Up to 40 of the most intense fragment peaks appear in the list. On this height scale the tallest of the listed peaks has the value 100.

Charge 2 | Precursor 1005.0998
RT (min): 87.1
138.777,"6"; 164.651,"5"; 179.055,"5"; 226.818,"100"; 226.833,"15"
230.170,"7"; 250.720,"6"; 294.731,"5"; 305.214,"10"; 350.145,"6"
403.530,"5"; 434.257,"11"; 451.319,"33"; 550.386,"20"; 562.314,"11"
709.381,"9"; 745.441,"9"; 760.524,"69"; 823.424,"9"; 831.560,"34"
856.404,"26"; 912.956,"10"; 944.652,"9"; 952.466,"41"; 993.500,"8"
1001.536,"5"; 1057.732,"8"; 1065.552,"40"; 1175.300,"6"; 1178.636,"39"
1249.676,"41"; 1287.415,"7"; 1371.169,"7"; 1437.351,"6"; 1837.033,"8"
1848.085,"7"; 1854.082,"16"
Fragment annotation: y1 +K(+304.21) = 451.319 | y2 +V = 550.386 | y4 +PL = 760.524 | y5 +A = 831.560 | y6 +I = 944.652 | y7 +L = 1057.732 | b1 +(+304.21)-E = 434.257 | b2 +Q = 562.314 | b3 +F = 709.381 | b4 +N = 823.424 | b5 +E = 952.466 | b6 +L = 1065.552 | b7 +I = 1178.636 | b8 +A = 1249.676 | tag ion = 305.214
Candidates:
1) (+304.21)-EQFNELIAPLVK(+304.21) (99%)
Molecular formula: C81[13C]14H155N17[15N]4O25
Theoretical neutral mass: 2008.1854 Da
Precursor mass error: -0.2 ppm
Intensity explained: 58%
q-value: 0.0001
Observed mass: 2008.185 Da
Residues whose order the peaks leave open: P9-L10

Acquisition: The enzyme used for digestion was trypsin. The instrument in this experiment was Orbitrap Fusion Lumos.